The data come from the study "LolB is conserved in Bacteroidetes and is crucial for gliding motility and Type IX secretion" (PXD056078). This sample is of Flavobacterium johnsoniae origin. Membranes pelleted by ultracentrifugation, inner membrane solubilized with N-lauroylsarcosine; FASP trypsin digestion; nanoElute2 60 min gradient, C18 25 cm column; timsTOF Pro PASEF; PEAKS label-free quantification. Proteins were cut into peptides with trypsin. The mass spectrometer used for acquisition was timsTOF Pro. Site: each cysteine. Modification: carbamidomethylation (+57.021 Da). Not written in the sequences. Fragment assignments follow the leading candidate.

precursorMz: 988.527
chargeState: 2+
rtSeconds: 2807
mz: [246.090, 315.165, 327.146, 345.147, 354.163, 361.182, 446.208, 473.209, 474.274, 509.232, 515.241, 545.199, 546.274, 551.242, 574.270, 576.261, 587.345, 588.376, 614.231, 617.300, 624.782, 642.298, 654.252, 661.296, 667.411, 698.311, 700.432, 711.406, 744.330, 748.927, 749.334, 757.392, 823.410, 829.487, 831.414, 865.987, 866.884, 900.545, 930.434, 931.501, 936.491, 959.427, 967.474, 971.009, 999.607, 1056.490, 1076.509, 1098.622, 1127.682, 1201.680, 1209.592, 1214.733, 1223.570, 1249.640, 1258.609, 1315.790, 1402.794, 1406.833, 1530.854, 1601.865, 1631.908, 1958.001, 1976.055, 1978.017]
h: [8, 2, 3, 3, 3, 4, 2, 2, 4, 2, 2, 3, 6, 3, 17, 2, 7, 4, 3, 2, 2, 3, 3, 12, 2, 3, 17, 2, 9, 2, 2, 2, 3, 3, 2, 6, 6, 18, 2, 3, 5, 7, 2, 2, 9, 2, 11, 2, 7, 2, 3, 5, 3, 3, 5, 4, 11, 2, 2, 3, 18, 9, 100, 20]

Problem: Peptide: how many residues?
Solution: Its length is 19 residues.

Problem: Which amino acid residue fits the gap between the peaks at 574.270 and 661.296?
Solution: The peaks are 87.026 apart, matching serine (S) with residue mass 87.032.

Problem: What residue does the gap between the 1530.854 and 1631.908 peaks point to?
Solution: Delta = 101.054; match: threonine (T) (residue mass 101.048).

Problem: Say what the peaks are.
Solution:
  1976.06 prec
  900.55 y8
  1631.91 y16
  574.27 b6
  700.43 y6
  661.30 b7
  1076.51 b11
  1402.79 y13
  999.61 y9
  744.33 b8-18
  246.09 b2
  1127.68 y10
  959.43 b10-18
  587.35 y5
  865.99 y17^2+
  546.27 a6
  1214.73 y11
  1258.61 b13-18
  474.27 y4
  361.18 y3
  327.15 b3-18
  931.50 y18^2+
  315.17 int SQV
  446.21 b4
  1530.85 y15

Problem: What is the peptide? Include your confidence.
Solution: {"NMVTGASTSQVSIILIDAR": "firm, 99%"}

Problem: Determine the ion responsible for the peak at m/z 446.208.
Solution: The ion at m/z 446.208 is b4, corresponding to the first 4 residues (NMVT), charge 1+.

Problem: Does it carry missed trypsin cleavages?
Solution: No missed cleavages.